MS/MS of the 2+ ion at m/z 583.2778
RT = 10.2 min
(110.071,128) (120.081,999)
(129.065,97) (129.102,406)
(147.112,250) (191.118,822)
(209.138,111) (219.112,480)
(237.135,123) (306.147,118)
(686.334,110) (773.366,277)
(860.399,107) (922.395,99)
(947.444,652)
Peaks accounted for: imm(H) = 110.071, imm(F) = 120.081, y1-H2O = 129.102, y1 = 147.112, a2 = 191.118, b2 = 219.112, b3 = 306.147, y6 = 686.334, y7 = 773.366, y8 = 860.399, y9 = 947.444
Proposed peptide: FASSSSDHTVK - secure, 99%
PTMs: none
Elemental formula: C49H76N14O19
Share of listed intensity explained: 91%
Bonds covered: 5 of 10
Protein's organism: Nasonia vitripennis

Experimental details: This one is from Nasonia vitripennis. For digestion, trypsin was used. The instrument used was Q Exactive HF.